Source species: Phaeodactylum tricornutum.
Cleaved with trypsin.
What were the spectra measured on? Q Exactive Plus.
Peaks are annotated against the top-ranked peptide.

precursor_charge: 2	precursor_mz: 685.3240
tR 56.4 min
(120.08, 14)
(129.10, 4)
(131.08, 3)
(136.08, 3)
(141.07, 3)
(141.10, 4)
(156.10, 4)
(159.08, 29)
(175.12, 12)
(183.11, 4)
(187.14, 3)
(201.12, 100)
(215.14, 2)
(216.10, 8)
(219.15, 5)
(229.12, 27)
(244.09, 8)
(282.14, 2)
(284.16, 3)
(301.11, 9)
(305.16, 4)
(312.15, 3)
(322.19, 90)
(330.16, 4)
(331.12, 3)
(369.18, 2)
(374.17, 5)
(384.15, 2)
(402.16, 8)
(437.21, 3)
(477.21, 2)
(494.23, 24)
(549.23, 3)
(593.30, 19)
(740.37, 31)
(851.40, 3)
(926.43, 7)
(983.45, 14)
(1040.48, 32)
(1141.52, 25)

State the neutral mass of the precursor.
1368.633 Da; that is (m/z − 1.00728) times 2.

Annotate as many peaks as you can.
ion	m/z
y1 +R	175.12
y2 +F	322.19
y3 +D	437.21
y4 +G	494.23
y5 +V	593.30
y6 +F	740.37
y7 +E(cam)	926.43
y8 +G	983.45
y9 +G	1040.48
y10 +T	1141.52
b2 +DI	229.12
b3 +T	330.16
y2-NH3	305.16
y4-NH3	477.21
b3-H2O	312.15
b4-H2O	369.18
a2	201.12
int(TG-CO)	131.08
int(TG-H2O)	141.07
int(TG)	159.08
int(IT-CO)	187.14
int(IT)	215.14
int(TGG)	216.10
int(GE(cam))	244.09
int(GGE(cam))	301.11
int(TGGE(cam))	402.16
immonium F	120.08

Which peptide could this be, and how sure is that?
DITGGE(cam)FVGDFR - strong, 90%

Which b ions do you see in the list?
b2 and b3.

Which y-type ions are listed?
y1, y2, y3, y4, y5, y6, y7, y8, y9 and y10.

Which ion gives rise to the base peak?
m/z 201.12 is labelled a2, which refers to the first 2 residues (DI), charge 1+, minus CO.